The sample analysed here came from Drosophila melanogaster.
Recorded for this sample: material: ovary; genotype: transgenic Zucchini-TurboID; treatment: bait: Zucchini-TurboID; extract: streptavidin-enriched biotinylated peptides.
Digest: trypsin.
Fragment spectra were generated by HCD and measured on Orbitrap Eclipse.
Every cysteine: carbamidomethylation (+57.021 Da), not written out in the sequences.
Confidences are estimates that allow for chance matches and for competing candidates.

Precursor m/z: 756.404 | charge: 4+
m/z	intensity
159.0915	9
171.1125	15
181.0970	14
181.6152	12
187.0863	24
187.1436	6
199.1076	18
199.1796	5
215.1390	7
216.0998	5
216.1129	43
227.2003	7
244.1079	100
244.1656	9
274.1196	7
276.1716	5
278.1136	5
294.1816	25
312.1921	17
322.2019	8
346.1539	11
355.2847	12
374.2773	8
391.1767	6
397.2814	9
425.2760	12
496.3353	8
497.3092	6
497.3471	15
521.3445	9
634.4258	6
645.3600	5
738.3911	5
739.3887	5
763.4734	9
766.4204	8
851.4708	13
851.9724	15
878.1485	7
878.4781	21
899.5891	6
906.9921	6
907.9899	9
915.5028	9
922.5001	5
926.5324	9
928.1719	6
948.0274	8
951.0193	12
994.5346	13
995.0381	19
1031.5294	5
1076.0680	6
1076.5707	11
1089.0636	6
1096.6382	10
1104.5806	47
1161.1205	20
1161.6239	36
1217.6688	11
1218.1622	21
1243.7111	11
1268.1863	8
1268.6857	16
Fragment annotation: 374.2773 y3 | 521.3445 y4 | 634.4258 y5 | 763.4734 y6 | 926.5324 y7 | 1096.6382 y9 | 1243.7111 y10 | 766.4204 y12++ | 851.4708 y14++ | 915.5028 y15++ | 951.0193 y16++ | 994.5346 y17++ | 1076.0680 y18++ | 1104.5806 y19++ | 1161.1205 y20++ | 1217.6688 y21++ | 1268.1863 y22++ | 878.1485 y23+++ | 244.1079 b2 | 391.1767 b3 | 906.9921 y15-NH3++ | 216.1129 a2 | 171.1125 internal-LG | 181.0970 internal-PT-H2O | 187.1436 internal-TL-CO | 199.1076 internal-PT | 215.1390 internal-TL | 274.1196 internal-LC | 276.1716 internal-KF | 294.1816 internal-PTL-H2O | 312.1921 internal-PTL | 425.2760 internal-PTLL | 645.3600 internal-PTLLGY | 159.0915 imm(W) | 851.9724 y14++ iso1 | 995.0381 y17++ iso1 | 1076.5707 y18++ iso1 | 1161.6239 y20++ iso1 | 1218.1622 y21++ iso1 | 1268.6857 y22++ iso1
Possible peptides:
#1 GWFPTLLGYSAQGLCKFGLYELFKVK (0.99)
Modified residues: only the fixed ones
Elemental formula: C147H216N32O35S
Matched intensity: 75%
Observed mass: 3021.587 Da
Order taken from the database: G1-W2, G13-L14, C15-K16, G18-L19, K24-K26